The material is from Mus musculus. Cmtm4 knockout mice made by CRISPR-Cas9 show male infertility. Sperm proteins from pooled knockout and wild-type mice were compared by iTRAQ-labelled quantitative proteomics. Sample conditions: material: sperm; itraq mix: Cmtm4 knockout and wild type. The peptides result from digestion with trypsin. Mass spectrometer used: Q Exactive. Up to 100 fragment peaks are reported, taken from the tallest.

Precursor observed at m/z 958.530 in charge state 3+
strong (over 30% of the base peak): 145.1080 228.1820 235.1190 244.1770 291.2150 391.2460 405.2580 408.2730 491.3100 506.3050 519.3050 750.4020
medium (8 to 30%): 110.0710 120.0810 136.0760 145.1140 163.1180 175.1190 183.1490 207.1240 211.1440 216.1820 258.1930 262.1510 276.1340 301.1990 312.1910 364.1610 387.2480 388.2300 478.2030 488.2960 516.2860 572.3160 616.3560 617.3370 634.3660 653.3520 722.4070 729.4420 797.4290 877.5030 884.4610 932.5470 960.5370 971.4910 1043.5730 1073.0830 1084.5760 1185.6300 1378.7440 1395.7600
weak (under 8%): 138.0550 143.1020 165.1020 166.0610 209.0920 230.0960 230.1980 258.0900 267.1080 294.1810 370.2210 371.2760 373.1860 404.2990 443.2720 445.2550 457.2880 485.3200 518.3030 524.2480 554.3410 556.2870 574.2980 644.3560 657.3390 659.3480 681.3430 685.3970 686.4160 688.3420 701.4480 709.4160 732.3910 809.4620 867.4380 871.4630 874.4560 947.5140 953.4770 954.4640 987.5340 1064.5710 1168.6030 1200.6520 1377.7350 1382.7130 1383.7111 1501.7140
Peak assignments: 291.2150 = y1 +K(itraq4), 405.2580 = y2 +N, 506.3050 = y3 +T, 634.3660 = y4 +Q, 797.4290 = y5 +Y, 884.4610 = y6 +S, 971.4910 = y7 +S, 1084.5760 = y8 +L, 1185.6300 = y9 +T, 1395.7600 = y11 +PL, 1073.0830 = y16++, 244.1770 = b1 +(itraq4)-V, 391.2460 = b2 +F, 519.3050 = b3 +Q, 616.3560 = b4 +P, 729.4420 = b5 +L, 387.2480 = y2-H2O, 388.2300 = y2-NH3, 488.2960 = y3-H2O, 617.3370 = y4-NH3, 867.4380 = y6-NH3, 953.4770 = y7-H2O, 954.4640 = y7-NH3, 1168.6030 = y9-NH3, 1378.7440 = y11-NH3, 947.5140 = y14-NH3++, 1064.5710 = y16-NH3++, 809.4620 = b6-NH3, 216.1820 = a1, 491.3100 = a3, 701.4480 = a5, 183.1490 = int(PL-CO), 207.1240 = int(PH-CO), 211.1440 = int(PL), 235.1190 = int(PH), 267.1080 = int(HE), 276.1340 = int(FQ), 294.1810 = int(PLT-H2O), 312.1910 = int(PLT), 364.1610 = int(PHE), 373.1860 = int(FQP), 445.2550 = int(PLPH), 478.2030 = int(PHEN), 516.2860 = int(ENK(itraq4)), 574.2980 = int(PLPHE), 653.3520 = int(HENK(itraq4)), 688.3420 = int(PLPHEN), 750.4020 = int(PHENK(itraq4)), 110.0710 = imm(H), 120.0810 = imm(F), 136.0760 = imm(Y), 145.1080 = cleaved tag
Interpretation: (itraq4)-VFQPLPHENK(itraq4)PLTLSSYQTNK(itraq4)
Confidence: high, 99%
Runners-up: -
Modified residues: an iTRAQ 4-plex tag on the N-terminus, an iTRAQ 4-plex tag on K10 and an iTRAQ 4-plex tag on K21; Calculated mass: 2872.5812 Da; Share of listed intensity explained: 71%; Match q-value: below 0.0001; Taxon: Mus musculus; Measured neutral mass: 2872.568 Da; Residues whose order the peaks leave open: P6-K10, P11-L12